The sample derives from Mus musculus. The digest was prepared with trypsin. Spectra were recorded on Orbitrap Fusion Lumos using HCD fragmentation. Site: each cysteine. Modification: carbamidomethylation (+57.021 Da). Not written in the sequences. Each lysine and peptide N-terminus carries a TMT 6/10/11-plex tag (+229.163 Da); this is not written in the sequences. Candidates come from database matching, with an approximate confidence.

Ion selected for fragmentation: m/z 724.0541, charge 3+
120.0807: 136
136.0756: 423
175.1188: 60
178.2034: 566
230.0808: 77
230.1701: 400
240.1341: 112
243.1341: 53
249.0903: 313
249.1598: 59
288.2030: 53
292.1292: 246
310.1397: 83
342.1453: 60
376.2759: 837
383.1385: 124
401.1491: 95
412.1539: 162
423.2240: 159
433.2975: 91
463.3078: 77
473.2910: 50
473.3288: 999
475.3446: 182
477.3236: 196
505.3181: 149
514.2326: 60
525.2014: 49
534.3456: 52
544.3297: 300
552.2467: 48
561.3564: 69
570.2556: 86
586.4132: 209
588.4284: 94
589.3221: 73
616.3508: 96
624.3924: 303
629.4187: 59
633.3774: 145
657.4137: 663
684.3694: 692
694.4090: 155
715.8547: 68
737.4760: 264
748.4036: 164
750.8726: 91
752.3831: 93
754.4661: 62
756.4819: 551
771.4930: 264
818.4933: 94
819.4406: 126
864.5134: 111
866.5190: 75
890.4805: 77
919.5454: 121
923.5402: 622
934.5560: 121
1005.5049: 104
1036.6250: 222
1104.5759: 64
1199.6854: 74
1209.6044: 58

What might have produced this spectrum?
GVSAIVYM[Oxidation]VDAADQEK [secure]

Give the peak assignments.
136.0756 -> immonium Y, 230.1701 -> cleaved tag, 376.2759 -> y1, 473.2910 -> b3, 505.3181 -> y2, 525.2014 -> YM[Oxidation]VD internal, 544.3297 -> b4, 616.3508 -> y3-NH3, 629.4187 -> a5, 633.3774 -> y3, 657.4137 -> b5, 748.4036 -> y4, 756.4819 -> b6, 819.4406 -> y5, 890.4805 -> y6, 919.5454 -> b7, 1005.5049 -> y7, 1104.5759 -> y8

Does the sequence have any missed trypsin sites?
The peptide contains none.

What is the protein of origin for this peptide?
ADP-ribosylation factor-like protein 8A (Arl8a, Q8VEH3), residues 88 to 103.